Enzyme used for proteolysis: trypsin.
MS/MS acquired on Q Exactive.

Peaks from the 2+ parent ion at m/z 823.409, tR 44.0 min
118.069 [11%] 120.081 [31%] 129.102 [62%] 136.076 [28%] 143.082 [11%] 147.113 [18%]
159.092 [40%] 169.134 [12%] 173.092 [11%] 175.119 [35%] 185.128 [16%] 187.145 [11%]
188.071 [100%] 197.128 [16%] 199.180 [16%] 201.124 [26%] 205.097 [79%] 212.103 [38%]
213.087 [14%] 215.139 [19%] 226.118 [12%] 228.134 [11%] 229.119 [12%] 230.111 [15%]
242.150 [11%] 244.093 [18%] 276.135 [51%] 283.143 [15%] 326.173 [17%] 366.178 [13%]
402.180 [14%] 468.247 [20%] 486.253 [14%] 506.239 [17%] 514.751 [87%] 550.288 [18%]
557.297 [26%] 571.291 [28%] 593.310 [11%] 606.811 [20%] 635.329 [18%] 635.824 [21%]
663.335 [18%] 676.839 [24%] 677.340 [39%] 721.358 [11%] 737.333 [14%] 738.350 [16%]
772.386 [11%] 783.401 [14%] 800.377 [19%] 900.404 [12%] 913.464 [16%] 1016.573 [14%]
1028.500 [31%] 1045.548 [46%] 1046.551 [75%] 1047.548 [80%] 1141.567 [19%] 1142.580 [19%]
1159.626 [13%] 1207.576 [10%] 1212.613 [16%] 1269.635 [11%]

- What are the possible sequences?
  KYNWAHLDIAGTAW [99%]

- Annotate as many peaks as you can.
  [(136.08, "Imm-Y"), (159.09, "Imm-W"), (205.10, "y1"), (212.10, "int AGT-H2O"), (230.11, "int AGT"), (242.15, "int IAG"), (276.14, "y2"), (366.18, "int HLD"), (506.24, "b8-NH3²⁺"), (514.75, "b8²⁺"), (571.29, "b9²⁺"), (606.81, "b10²⁺"), (635.33, "b11²⁺"), (663.34, "b5"), (676.84, "b12-H2O²⁺"), (677.34, "b12-NH3²⁺"), (721.36, "b13²⁺"), (772.39, "a6"), (800.38, "b6"), (913.46, "b7"), (1028.50, "b8"), (1141.57, "b9"), (1142.58, "b9 iso1"), (1212.61, "b10"), (1269.64, "b11")]

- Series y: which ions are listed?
  y1 and y2.

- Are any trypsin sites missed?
  1, after K1.

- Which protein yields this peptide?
  Probable cytosol aminopeptidase (pepA, Q8ZK29, Salmonella typhimurium), residues 460 to 473 (not unique: other genes encoding it, 5).